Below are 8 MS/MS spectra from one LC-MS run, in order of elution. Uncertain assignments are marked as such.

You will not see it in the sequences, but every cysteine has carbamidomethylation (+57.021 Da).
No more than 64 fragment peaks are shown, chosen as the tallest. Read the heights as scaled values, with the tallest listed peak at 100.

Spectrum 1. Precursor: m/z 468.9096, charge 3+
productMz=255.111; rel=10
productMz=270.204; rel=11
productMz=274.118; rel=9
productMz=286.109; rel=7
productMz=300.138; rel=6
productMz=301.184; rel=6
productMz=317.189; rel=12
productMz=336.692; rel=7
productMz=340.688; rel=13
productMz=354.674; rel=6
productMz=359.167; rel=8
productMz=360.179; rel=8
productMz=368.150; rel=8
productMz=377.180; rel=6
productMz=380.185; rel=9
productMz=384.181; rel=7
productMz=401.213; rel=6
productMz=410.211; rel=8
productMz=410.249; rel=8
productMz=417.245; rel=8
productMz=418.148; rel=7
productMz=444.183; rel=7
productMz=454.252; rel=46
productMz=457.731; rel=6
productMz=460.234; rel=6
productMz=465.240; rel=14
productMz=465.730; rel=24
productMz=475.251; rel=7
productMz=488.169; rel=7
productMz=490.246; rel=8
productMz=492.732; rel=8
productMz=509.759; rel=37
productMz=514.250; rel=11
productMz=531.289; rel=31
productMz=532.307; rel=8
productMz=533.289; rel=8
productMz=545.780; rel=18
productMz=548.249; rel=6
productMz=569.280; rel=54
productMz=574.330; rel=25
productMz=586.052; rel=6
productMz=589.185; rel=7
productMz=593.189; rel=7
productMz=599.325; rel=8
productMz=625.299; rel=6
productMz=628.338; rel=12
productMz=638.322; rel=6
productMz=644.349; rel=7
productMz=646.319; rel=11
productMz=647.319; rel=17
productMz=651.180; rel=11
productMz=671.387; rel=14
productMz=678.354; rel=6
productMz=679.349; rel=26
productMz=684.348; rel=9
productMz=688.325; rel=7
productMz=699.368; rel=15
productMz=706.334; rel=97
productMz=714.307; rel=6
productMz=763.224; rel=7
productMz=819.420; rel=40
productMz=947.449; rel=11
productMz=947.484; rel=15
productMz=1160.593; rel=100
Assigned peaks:
y3 317.189
y7-H2O 2+ 401.213
y7 2+ 410.211
y4 454.252
y8-H2O 2+ 465.240
y8-NH3 2+ 465.730
y9 2+ 509.759
y5 569.280
y12 2+ 646.319
y6-H2O 688.325
y6 706.334
y7 819.420
y8 947.484
y11 1160.593
Putative IDs:
1. LMAAAQIHDHAAR | high

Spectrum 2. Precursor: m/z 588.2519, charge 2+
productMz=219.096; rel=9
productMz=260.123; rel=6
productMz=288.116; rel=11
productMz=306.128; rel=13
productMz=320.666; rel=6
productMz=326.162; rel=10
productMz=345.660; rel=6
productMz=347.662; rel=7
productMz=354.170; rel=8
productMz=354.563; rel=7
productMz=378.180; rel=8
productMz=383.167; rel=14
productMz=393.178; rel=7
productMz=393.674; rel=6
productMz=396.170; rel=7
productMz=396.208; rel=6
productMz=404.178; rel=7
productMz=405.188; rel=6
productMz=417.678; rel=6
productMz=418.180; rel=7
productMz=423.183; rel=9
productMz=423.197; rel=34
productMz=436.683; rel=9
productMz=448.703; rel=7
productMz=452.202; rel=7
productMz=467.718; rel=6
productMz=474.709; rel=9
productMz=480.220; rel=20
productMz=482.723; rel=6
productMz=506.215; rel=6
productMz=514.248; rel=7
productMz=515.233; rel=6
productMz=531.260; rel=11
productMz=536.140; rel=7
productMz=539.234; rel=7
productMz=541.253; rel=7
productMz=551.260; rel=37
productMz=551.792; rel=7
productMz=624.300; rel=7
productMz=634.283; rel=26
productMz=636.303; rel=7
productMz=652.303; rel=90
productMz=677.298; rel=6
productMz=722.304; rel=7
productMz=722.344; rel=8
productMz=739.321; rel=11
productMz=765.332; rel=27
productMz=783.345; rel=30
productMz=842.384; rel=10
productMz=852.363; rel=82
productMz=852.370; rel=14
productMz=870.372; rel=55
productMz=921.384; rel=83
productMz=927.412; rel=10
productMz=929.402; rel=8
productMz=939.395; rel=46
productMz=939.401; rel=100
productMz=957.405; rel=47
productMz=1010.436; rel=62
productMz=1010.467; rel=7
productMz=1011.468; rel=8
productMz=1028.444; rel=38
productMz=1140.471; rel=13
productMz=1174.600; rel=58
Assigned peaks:
y2 219.096
y3-H2O 288.116
y3 306.128
b8-H2O 2+ 383.167
b4-H2O 405.188
b4 423.197
y9-H2O 2+ 436.683
b5 480.220
b6 551.260
b7 652.303
b8-H2O 765.332
b8 783.345
a9 842.384
b9-H2O 852.370
b9 870.372
b10-H2O 939.401
b10 957.405
b11-H2O 1010.436
b11 1028.444
Putative IDs:
1. DGIHGATMSSAE | high

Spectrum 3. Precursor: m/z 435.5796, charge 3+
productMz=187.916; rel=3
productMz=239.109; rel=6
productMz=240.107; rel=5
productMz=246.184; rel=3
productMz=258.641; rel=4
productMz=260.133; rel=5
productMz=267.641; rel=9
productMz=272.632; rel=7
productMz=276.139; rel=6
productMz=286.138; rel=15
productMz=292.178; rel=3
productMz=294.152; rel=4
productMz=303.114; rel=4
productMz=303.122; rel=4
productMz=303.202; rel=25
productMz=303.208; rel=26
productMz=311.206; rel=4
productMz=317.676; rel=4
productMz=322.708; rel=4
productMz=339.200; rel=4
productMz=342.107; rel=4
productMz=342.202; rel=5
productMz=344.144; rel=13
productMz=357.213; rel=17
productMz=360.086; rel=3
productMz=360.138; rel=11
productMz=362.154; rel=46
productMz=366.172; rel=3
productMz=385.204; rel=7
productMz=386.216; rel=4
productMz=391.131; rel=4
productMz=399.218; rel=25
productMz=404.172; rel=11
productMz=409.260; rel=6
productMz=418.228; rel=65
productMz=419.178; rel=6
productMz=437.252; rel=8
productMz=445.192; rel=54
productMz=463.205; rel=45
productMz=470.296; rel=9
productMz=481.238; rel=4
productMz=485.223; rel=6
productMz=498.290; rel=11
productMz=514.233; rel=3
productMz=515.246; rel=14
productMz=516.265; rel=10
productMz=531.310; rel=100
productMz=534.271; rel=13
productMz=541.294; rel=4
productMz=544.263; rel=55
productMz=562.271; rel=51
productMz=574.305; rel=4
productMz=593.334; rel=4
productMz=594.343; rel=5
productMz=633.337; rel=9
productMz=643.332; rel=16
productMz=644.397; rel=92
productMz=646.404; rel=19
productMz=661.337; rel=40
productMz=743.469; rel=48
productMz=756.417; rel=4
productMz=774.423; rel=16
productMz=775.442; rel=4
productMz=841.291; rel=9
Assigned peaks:
y2 246.184
b5-H2O 2+ 272.632
int. IDG 286.138
y3 303.202
y6 2+ 322.708
int. LID 342.202
b3-H2O 344.144
b3 362.154
int. IDGV 385.204
y4 418.228
int. HTVV 437.252
b4-H2O 445.192
b4 463.205
y5 531.310
b5-H2O 544.263
b5 562.271
b6-H2O 643.332
y6 644.397
b6 661.337
y7 743.469
b7-H2O 756.417
b7 774.423
Putative IDs:
1. SHHTVVLIDGVK | high

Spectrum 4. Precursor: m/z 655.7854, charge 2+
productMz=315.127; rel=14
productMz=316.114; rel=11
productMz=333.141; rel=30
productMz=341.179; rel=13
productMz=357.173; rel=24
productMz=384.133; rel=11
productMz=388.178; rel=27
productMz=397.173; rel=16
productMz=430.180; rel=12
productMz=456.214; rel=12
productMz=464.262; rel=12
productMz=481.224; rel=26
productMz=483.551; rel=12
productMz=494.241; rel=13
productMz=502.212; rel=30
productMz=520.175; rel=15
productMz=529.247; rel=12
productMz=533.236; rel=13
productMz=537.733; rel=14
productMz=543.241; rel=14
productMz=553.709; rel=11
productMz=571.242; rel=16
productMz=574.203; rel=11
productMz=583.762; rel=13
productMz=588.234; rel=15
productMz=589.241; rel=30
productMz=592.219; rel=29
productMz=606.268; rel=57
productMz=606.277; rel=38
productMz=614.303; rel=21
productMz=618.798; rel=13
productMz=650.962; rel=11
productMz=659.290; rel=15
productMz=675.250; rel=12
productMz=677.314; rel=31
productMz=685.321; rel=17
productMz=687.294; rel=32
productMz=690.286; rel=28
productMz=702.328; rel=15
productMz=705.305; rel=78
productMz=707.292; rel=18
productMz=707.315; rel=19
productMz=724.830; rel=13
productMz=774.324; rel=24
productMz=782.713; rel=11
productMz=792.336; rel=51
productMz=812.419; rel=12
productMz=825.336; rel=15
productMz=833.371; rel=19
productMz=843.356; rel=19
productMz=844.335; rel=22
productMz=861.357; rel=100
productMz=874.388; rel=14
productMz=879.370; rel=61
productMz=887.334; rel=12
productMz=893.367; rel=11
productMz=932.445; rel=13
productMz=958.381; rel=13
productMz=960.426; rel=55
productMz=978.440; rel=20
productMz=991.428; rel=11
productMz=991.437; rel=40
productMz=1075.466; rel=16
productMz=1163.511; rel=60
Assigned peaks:
y3-H2O 315.127
y3-NH3 316.114
y3 333.141
y5-NH3 502.212
b5-H2O 574.203
y6-NH3 589.241
b5 592.219
y6 606.277
a6 677.314
b6-H2O 687.294
y7-NH3 702.328
b6 705.305
b7-H2O 774.324
b7 792.336
b8-H2O 861.357
b8 879.370
b9-H2O 960.426
b9 978.440
b10-NH3 1075.466
b11 1163.511
Putative IDs:
1. TAVCCLSSVNAE | high

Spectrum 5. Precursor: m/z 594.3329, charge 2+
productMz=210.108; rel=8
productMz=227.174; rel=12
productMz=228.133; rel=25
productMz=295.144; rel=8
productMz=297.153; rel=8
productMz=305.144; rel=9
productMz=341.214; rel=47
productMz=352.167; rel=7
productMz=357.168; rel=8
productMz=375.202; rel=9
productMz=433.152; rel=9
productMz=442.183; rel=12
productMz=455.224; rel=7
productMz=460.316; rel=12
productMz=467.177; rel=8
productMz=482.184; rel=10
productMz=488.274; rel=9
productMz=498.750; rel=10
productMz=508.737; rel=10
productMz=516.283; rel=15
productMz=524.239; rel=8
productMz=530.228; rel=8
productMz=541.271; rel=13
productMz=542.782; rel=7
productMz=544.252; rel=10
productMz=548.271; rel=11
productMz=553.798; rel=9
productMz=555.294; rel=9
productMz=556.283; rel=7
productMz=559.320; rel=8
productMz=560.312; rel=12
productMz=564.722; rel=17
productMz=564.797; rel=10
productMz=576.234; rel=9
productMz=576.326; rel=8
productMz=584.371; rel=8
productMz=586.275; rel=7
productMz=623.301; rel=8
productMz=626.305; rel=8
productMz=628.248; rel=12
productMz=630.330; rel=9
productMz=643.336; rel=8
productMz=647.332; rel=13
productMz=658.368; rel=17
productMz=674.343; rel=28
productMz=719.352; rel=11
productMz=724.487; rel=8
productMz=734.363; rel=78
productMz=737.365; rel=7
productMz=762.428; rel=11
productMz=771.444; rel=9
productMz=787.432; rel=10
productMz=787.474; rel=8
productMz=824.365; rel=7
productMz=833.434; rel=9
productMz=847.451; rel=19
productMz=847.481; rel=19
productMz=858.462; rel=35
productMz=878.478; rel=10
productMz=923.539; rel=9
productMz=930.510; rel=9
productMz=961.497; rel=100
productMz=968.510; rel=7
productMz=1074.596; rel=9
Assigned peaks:
b2 227.174
b3 341.214
y5 560.312
y6 647.332
y7 734.363
y8 847.451
y9 961.497
y10 1074.596
Putative IDs:
1. IINISSIN[Deamidated]GQK | medium
2. IINISSINGQ[Deamidated]K | very low

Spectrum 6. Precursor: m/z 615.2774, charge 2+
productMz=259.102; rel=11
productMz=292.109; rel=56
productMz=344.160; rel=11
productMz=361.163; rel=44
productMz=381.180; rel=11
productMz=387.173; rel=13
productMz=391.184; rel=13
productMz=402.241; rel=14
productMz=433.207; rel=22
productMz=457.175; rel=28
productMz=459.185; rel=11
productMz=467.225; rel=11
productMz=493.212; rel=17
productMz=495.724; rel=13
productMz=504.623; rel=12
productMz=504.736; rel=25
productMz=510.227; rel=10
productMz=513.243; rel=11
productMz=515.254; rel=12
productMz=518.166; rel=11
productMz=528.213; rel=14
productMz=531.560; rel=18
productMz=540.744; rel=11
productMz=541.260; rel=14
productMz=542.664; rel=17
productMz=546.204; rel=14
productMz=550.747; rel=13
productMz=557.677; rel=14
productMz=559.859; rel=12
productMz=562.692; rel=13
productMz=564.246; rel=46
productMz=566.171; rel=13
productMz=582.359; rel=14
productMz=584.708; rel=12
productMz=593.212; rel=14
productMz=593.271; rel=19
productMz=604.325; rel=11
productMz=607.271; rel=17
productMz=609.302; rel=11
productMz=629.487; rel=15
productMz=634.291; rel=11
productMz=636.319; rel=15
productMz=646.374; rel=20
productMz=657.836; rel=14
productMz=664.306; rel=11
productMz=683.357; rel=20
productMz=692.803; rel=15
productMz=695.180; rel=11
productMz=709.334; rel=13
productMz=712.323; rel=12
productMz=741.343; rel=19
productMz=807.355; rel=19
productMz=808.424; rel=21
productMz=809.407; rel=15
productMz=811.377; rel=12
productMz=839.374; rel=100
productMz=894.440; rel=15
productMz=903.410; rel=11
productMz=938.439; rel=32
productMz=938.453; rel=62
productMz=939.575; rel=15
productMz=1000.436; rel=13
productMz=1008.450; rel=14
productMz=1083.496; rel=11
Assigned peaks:
y3 292.109
y4 391.184
int. PTYA 433.207
b4 493.212
b5 564.246
a7 811.377
b7 839.374
b8 938.439
b9-NH3 1008.450
Putative IDs:
1. MPTYAFQVSGE | low

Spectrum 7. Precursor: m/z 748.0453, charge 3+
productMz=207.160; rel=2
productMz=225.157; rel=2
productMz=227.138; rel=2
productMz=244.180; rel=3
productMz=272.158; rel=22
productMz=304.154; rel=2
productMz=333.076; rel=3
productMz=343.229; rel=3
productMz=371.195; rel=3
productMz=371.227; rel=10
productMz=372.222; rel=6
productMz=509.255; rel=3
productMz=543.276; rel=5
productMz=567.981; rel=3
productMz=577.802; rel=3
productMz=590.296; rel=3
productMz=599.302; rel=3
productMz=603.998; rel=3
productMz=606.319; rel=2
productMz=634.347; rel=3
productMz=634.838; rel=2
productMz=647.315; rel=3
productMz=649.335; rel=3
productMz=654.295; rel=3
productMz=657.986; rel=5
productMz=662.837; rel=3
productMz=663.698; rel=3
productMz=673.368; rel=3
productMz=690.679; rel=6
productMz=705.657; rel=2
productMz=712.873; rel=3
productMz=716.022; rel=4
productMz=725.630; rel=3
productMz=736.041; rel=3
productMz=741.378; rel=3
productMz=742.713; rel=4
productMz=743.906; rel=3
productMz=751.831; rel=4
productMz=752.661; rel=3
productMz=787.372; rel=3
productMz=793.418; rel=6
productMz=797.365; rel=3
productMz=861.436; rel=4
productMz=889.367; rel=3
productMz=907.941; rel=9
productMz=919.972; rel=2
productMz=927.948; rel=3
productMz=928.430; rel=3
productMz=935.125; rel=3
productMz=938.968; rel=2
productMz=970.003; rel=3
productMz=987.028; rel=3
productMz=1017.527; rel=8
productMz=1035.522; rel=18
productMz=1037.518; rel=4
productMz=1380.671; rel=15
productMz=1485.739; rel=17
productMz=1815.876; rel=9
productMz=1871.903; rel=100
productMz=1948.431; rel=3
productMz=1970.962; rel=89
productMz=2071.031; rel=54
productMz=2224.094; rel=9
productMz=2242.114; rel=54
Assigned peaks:
b3 272.158
int. VVGD 371.195
b4 371.227
b6 543.276
y12 2+ 577.802
y6 590.296
y13 2+ 634.347
y7 647.315
y21 3+ 690.679
y9 861.436
y18 2+ 907.941
y19-NH3 2+ 927.948
y11 1017.527
y21 2+ 1035.522
y15 1485.739
y19 1871.903
y20 1970.962
prec 2242.114
Putative IDs:
1. TAVVGDDVSMLHGVTLGGTGAER | high

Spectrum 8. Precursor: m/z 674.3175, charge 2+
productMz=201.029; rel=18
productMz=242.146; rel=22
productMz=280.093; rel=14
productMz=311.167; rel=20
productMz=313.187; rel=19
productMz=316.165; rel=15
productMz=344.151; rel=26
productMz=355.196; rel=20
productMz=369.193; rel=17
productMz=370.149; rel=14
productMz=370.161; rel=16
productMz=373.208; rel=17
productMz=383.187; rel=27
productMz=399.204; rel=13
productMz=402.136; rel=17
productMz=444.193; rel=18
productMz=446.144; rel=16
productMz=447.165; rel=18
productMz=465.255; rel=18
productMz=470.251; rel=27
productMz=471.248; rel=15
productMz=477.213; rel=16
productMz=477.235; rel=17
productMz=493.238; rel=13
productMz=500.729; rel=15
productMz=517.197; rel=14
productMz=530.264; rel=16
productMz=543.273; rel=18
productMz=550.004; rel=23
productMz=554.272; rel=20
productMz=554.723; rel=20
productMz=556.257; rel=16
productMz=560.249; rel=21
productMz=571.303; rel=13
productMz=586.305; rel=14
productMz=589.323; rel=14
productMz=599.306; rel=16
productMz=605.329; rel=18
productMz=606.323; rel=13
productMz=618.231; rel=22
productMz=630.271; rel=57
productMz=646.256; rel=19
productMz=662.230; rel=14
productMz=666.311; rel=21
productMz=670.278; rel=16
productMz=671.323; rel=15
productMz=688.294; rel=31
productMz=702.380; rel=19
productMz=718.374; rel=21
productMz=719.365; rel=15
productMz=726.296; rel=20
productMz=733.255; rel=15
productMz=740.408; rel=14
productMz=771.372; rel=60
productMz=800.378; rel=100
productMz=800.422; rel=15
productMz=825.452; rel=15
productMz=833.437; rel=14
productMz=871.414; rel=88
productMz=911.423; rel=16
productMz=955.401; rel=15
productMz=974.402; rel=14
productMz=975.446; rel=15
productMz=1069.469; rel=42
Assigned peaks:
int. AGLA 313.187
int. GPML 399.204
b4 446.144
y4 477.213
b6 630.271
y7 718.374
b8 800.378
b9 871.414
b11-H2O 1069.469
Putative IDs:
1. CGPMLAGLAESLE | very low

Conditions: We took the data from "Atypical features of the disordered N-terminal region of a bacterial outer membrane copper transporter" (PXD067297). The sample originates from Caulobacter vibrioides NA1000. The proteins were cleaved with trypsin. Mass spectrometer used: timsTOF Pro.